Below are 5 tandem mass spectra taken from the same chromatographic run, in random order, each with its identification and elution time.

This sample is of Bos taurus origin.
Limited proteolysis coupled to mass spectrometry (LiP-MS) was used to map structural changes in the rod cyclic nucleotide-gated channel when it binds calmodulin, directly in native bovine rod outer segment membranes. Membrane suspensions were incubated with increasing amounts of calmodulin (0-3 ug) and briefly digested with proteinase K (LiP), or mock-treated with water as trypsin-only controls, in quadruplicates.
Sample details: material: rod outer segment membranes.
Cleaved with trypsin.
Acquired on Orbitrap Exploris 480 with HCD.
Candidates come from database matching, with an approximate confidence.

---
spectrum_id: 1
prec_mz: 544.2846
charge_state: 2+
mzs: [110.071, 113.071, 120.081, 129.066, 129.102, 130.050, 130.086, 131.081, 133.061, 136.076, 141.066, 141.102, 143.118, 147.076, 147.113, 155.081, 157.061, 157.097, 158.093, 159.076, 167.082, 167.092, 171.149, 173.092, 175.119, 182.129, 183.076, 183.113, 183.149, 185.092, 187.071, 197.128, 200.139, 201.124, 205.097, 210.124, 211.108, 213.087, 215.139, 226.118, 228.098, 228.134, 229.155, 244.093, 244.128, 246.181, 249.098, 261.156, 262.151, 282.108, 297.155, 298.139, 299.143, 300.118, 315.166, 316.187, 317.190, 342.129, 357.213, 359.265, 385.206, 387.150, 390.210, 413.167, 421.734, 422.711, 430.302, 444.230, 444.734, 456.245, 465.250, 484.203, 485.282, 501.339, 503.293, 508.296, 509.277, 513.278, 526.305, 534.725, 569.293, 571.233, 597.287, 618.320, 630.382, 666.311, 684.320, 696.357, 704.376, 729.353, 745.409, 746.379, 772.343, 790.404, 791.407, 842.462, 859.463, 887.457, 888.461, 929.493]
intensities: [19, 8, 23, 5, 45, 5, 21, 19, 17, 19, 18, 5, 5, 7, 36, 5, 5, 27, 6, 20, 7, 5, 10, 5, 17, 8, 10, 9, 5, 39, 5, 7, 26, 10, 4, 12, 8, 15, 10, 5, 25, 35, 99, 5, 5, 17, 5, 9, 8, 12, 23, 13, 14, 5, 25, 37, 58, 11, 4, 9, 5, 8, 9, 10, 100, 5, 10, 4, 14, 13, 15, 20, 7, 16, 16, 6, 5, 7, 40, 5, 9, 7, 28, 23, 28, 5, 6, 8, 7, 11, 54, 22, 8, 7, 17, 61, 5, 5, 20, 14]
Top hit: ASSPDEAALVK (secure)
Annotated peaks: 421.73 -> y(8)²⁺, 229.16 -> y(2)-NH3, 842.46 -> y(8), 745.41 -> y(7), 129.10 -> y(1)-H2O, 147.11 -> y(1), 597.29 -> internal PDEAAL, 630.38 -> y(6), 228.10 -> b(3)-H2O, 130.09 -> y(1)-NH3, 484.20 -> internal PDEAA, 159.08 -> b(2), 131.08 -> a(2), 141.07 -> b(2)-H2O, 246.18 -> y(2), 501.34 -> y(5), 465.25 -> y(9)²⁺, 929.49 -> y(9), 456.25 -> y(9)-H2O²⁺, 282.11 -> internal SPD-H2O, 342.13 -> internal PDE, 413.17 -> internal PDEA, 430.30 -> y(4), 359.27 -> y(3), 387.15 -> internal SSPD, 300.12 -> internal SPD, 385.21 -> internal EAAL
RT: 41.8 min

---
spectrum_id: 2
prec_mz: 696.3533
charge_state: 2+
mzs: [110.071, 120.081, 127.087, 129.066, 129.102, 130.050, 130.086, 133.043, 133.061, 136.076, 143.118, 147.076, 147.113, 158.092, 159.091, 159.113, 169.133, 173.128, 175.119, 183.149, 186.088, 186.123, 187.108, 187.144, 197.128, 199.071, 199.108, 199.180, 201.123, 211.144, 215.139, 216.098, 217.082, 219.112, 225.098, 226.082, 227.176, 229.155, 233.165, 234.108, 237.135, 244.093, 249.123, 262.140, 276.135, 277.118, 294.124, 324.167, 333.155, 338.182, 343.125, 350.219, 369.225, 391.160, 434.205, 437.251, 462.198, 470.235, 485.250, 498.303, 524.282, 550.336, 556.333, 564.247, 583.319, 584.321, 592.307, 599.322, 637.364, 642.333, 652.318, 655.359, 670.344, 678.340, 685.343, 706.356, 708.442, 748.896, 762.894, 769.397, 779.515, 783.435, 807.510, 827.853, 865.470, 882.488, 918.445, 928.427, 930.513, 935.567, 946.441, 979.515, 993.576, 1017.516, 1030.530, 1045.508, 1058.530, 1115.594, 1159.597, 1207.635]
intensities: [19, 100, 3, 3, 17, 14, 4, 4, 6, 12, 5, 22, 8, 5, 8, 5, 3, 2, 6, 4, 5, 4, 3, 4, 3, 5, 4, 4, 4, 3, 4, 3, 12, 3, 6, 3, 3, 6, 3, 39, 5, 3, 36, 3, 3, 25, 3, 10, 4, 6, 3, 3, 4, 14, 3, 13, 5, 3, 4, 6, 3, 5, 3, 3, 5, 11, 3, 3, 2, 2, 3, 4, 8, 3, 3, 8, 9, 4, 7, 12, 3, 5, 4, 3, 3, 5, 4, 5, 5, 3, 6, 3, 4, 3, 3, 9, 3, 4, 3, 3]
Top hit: FENAFLSHVISQ (secure)
Annotated peaks: 120.08 -> immonium F, 234.11 -> y(2), 249.12 -> a(2), 277.12 -> b(2), 147.08 -> y(1), 110.07 -> immonium H, 130.05 -> y(1)-NH3, 391.16 -> b(3), 437.25 -> internal LSHV, 217.08 -> y(2)-NH3, 324.17 -> internal SHV, 1045.51 -> b(9), 338.18 -> internal LSH, 225.10 -> internal SH, 946.44 -> b(8), 583.32 -> y(5), 462.20 -> b(4), 186.09 -> internal NA, 237.14 -> internal HV, 783.44 -> y(7), 928.43 -> b(8)-H2O, 158.09 -> internal NA-CO, 201.12 -> internal LS, 333.16 -> internal NAF, 1115.59 -> y(10), 918.45 -> a(8), 485.25 -> internal FLSH, 434.21 -> a(4), 350.22 -> internal HVI, 1017.52 -> a(9), 129.07 -> y(1)-H2O, 244.09 -> internal EN, 216.10 -> y(2)-H2O, 226.08 -> internal EN-H2O, 219.11 -> internal AF, 173.13 -> internal LS-CO
RT: 102.3 min

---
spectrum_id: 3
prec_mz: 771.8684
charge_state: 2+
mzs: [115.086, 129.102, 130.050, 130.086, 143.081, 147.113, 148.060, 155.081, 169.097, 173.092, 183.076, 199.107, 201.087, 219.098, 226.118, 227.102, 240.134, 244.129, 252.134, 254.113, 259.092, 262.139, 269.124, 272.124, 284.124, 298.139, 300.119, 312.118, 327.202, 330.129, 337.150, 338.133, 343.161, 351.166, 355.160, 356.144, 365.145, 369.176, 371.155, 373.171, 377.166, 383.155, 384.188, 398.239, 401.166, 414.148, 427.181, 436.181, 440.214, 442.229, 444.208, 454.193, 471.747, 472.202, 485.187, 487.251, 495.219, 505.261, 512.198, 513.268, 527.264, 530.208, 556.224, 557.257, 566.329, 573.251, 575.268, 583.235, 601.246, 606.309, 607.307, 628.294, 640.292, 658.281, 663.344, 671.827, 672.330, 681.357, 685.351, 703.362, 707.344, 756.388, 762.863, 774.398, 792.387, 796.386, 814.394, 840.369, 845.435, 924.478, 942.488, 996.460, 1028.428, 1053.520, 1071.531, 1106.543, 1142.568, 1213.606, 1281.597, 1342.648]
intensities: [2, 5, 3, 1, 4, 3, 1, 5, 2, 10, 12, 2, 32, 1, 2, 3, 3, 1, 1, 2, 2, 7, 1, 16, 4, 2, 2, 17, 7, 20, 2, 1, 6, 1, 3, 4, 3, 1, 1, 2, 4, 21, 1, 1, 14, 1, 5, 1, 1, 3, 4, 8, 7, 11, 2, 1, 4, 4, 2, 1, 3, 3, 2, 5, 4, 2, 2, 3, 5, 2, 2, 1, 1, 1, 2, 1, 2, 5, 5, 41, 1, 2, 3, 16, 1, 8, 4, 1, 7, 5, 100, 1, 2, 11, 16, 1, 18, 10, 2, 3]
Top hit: EAEAAEPAAPTKDDK (secure)
Annotated peaks: 942.49 -> y(9), 703.36 -> y(6), 201.09 -> b(2), 383.16 -> b(4)-H2O, 330.13 -> b(3), 1142.57 -> y(11), 312.12 -> b(3)-H2O, 1071.53 -> y(10), 272.12 -> internal AEA, 774.40 -> y(7), 401.17 -> b(4), 183.08 -> b(2)-H2O, 472.20 -> b(5), 1053.52 -> y(10)-H2O, 1213.61 -> y(12), 173.09 -> a(2), 454.19 -> b(5)-H2O, 471.75 -> y(9)²⁺, 845.44 -> y(8), 327.20 -> internal PTK, 262.14 -> y(2), 343.16 -> internal AEAA, 924.48 -> y(9)-H2O, 685.35 -> y(6)-H2O, 601.25 -> b(6), 129.10 -> y(1)-H2O, 557.26 -> internal PTKDD, 505.26 -> y(4), 143.08 -> internal AA, 566.33 -> internal PAAPTK, 444.21 -> a(5), 377.17 -> y(3), 240.13 -> internal PAA, 147.11 -> y(1), 762.86 -> parent-H2O²⁺, 1342.65 -> y(13), 442.23 -> internal PTKD, 527.26 -> y(10)-H2O²⁺, 227.10 -> internal EP, 583.24 -> b(6)-H2O, 169.10 -> internal PA, 254.11 -> internal AEA-H2O, 298.14 -> internal AEP, 607.31 -> y(12)²⁺, 373.17 -> a(4), 756.39 -> y(7)-H2O, 199.11 -> internal PT, 606.31 -> y(5), 672.33 -> y(13)²⁺+i, 115.09 -> internal AA-CO, 573.25 -> a(6), 1281.60 -> b(13), 130.09 -> y(1)-NH3, 671.83 -> y(13)²⁺, 840.37 -> b(9), 369.18 -> internal AAEP, 398.24 -> internal APTK, 244.13 -> y(2)-H2O, 487.25 -> y(4)-H2O, 707.34 -> y(14)²⁺
RT: 22.7 min

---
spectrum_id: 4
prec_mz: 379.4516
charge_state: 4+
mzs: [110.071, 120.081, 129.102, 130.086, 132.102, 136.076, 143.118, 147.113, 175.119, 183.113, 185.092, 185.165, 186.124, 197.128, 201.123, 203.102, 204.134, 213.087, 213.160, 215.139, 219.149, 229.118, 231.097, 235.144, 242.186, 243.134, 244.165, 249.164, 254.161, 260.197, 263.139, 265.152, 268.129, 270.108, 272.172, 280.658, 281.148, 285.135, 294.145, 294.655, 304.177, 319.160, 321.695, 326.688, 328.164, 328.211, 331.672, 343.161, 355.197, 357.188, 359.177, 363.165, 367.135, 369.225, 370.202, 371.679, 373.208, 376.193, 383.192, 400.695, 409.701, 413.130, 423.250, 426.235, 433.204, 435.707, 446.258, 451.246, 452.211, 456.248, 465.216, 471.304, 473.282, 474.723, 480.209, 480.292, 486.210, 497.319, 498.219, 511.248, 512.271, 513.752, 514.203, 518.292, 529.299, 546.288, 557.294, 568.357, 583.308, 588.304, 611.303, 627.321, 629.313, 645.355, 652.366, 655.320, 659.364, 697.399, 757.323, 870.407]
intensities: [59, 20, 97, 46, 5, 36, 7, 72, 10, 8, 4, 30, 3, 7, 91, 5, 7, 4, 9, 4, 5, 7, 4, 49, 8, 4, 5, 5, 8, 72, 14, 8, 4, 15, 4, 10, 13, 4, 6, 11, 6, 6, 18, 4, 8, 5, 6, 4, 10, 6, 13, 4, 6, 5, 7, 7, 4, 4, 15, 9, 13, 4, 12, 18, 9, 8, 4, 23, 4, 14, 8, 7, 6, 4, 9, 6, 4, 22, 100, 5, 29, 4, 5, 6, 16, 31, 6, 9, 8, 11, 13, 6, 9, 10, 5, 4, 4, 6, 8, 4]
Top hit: RFFHETEAPRPK (secure)
Annotated peaks: 129.10 -> y(1)-H2O, 147.11 -> y(1), 110.07 -> immonium H, 130.09 -> y(1)-NH3, 451.25 -> b(3), 497.32 -> y(4), 120.08 -> immonium F, 359.18 -> b(5)²⁺, 409.70 -> b(6)²⁺, 423.25 -> a(3), 294.66 -> b(4)²⁺, 588.30 -> b(4), 400.70 -> b(6)-H2O²⁺, 568.36 -> y(5), 465.22 -> b(7)-H2O²⁺, 697.40 -> y(6), 480.29 -> y(4)-NH3, 304.18 -> b(2), 244.17 -> y(2), 249.16 -> y(4)²⁺
RT: 31.4 min

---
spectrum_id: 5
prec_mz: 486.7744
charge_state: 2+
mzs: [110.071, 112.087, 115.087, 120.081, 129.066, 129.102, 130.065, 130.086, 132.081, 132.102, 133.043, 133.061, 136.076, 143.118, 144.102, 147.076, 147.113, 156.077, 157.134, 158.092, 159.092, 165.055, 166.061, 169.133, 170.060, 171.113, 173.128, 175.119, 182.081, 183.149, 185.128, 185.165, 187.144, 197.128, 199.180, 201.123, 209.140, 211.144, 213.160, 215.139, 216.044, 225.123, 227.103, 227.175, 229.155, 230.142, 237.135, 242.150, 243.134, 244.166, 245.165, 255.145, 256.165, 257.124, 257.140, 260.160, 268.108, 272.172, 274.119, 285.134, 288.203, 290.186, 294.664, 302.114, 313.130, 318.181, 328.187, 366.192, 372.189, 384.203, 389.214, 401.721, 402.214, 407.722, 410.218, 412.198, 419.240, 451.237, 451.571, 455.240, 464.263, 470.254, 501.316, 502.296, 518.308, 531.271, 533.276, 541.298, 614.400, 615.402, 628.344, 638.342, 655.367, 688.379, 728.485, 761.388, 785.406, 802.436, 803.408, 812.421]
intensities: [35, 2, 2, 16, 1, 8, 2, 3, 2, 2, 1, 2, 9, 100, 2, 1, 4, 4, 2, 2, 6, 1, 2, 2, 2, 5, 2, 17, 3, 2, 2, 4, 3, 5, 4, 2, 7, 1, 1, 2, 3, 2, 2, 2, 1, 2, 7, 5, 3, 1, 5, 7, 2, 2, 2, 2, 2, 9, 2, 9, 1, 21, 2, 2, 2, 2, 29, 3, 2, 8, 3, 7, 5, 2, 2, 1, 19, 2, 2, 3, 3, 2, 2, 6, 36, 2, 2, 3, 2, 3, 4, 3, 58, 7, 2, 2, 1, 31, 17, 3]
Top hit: (+57.02)-LFHVFPR (probable)
Annotated peaks: 143.12 -> a(1), 655.37 -> y(5), 518.31 -> y(4), 110.07 -> immonium H, 802.44 -> y(6), 328.19 -> y(5)²⁺, 290.19 -> a(2), 419.24 -> y(3), 175.12 -> y(1), 120.08 -> immonium F, 272.17 -> y(2), 285.13 -> internal FH, 384.20 -> internal FHV, 255.15 -> y(2)-NH3, 401.72 -> y(6)²⁺, 209.14 -> internal HV-CO, 237.14 -> internal HV, 171.11 -> b(1), 402.21 -> y(3)-NH3, 455.24 -> b(3), 638.34 -> y(5)-NH3, 257.14 -> internal FH-CO, 112.09 -> immonium R-NH3, 531.27 -> internal FHVF, 158.09 -> y(1)-NH3, 318.18 -> b(2), 785.41 -> y(6)-NH3
RT: 73.1 min